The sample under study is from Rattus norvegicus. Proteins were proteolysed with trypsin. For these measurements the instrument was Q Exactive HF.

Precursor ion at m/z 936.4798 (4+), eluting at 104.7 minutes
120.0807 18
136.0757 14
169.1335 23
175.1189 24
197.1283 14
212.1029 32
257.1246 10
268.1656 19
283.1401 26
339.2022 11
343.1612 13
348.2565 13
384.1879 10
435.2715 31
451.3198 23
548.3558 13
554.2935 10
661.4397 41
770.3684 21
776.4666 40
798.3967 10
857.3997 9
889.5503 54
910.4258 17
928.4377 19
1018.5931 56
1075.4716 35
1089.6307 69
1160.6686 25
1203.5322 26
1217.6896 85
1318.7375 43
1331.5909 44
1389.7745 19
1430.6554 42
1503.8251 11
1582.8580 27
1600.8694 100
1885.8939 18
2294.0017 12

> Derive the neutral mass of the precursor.
3741.890 Da = 4 × (m/z − 1.00728).

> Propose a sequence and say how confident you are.
1) PVAATNSESAM(ox)QQVLDNLGSLPNATGAAELDLIFLR	99%

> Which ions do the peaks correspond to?
  120.0807 F immonium
  169.1335 a2
  175.1189 y1
  197.1283 b2
  212.1029 internal-PN
  257.1246 internal-QQ
  268.1656 b3
  283.1401 internal-PNA
  339.2022 b4
  343.1612 internal-LDN
  384.1879 internal-PNAT
  435.2715 y3
  548.3558 y4
  554.2935 b6
  661.4397 y5
  770.3684 b8
  776.4666 y6
  857.3997 b9
  889.5503 y7
  910.4258 b10-H2O
  928.4377 b10
  1018.5931 y8
  1075.4716 b11
  1089.6307 y9
  1160.6686 y10
  1203.5322 b12
  1217.6896 y11
  1318.7375 y12
  1331.5909 b13
  1389.7745 y13
  1430.6554 b14
  1503.8251 y14
  1582.8580 y15-H2O
  1600.8694 y15
  1885.8939 b18

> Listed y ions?
y1, y3, y4, y5, y6, y7, y8, y9, y10, y11, y12, y13, y14 and y15.

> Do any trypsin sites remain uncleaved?
No, none.